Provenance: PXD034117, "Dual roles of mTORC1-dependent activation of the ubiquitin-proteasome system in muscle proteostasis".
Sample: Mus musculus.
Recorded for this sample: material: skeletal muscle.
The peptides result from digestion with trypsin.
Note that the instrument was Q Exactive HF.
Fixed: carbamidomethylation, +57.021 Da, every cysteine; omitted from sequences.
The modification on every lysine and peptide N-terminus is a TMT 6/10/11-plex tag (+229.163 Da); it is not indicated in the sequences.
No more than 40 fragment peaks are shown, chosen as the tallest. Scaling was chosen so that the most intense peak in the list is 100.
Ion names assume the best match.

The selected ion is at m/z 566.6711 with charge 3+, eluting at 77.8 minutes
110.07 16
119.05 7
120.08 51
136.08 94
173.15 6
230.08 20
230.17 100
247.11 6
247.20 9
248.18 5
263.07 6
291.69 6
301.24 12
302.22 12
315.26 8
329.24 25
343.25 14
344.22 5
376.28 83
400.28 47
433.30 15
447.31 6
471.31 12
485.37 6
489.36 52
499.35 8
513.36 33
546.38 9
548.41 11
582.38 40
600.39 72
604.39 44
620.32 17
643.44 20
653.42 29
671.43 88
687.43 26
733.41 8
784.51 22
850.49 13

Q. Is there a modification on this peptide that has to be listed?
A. Yes, oxidation on M8.

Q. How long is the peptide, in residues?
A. Residues: 11.

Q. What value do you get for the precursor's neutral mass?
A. Result 1696.991 Da; calc: (m/z − 1.00728) × 3.

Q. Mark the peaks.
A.
* 136.08 = imm(Y)
* 230.17 = whole tag
* 263.07 = int(M(ox)D)
* 301.24 = a1
* 329.24 = b1
* 376.28 = y1
* 400.28 = b2
* 485.37 = a3
* 489.36 = y2
* 513.36 = b3
* 582.38 = b4-18
* 600.39 = b4
* 604.39 = y3
* 643.44 = a5
* 653.42 = b5-18
* 671.43 = b5
* 687.43 = y4-64
* 733.41 = y4-18
* 784.51 = b6
* 850.49 = y5-64

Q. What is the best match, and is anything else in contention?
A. VAISAIYM(ox)DLK, probability 99%

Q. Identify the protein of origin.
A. Exopolyphosphatase PRUNE1 (Prune1, Q8BIW1), residues 248 to 258.

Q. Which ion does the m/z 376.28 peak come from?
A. The peak at m/z 376.28 is assigned to y1, which represents the last residue (K), charge 1+.

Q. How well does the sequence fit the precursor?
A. The calculated m/z comes out at 566.6686, for an error of +4.4 ppm.

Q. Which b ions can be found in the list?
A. b1, b2, b3, b4, b5 and b6.